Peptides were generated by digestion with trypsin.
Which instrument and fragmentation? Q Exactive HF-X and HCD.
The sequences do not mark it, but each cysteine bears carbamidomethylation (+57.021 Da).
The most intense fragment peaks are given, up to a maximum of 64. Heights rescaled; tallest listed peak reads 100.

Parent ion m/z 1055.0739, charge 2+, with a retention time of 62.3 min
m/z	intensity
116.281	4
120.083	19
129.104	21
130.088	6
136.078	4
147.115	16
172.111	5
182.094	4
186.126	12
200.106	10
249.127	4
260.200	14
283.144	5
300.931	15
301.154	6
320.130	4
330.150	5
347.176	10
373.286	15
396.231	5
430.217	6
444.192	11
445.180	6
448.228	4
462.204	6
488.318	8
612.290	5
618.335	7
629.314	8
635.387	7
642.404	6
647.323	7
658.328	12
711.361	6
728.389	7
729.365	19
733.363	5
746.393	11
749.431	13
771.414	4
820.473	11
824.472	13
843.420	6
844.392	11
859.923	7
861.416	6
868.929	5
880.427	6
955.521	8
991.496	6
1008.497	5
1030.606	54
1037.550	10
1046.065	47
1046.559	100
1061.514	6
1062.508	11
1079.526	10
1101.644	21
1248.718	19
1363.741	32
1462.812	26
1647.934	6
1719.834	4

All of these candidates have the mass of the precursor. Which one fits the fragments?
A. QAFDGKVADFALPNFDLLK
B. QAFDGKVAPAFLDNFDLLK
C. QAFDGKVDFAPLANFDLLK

QAFDGKVDFAPLANFDLLK, option C. Per candidate, the matched b and y ions number 19 for A, 17 for B and 24 for C.

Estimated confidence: 99%
Peak annotations:
m/z 120.083: immonium F
m/z 129.104: y1-H2O
m/z 130.088: y1-NH3
m/z 147.115: y1
m/z 172.111: a2
m/z 182.094: b2-H2O
m/z 186.126: int GK
m/z 200.106: b2
m/z 260.200: y2
m/z 301.154: int DGK
m/z 320.130: int FDG
m/z 330.150: b3-NH3
m/z 347.176: b3
m/z 373.286: y3
m/z 396.231: int PLAN
m/z 444.192: b4-H2O
m/z 445.180: b4-NH3
m/z 448.228: int FDGK
m/z 462.204: b4
m/z 488.318: y4
m/z 629.314: b6-H2O
m/z 635.387: y5
m/z 647.323: b6
m/z 658.328: int PLANFD
m/z 728.389: b7-H2O
m/z 729.365: b7-NH3
m/z 746.393: b7
m/z 749.431: y6
m/z 820.473: y7
m/z 824.472: y15++
m/z 843.420: b8-H2O
m/z 844.392: b8-NH3
m/z 859.923: b16-H2O++
m/z 861.416: b8
m/z 868.929: b16++
m/z 955.521: y17++
m/z 1008.497: b9
m/z 1030.606: y9
m/z 1046.065: precursor-H2O++
m/z 1046.559: precursor-NH3++
m/z 1061.514: b10-H2O
m/z 1062.508: b10-NH3
m/z 1079.526: b10
m/z 1101.644: y10
m/z 1248.718: y11
m/z 1363.741: y12
m/z 1462.812: y13
m/z 1647.934: y15
m/z 1719.834: b16-NH3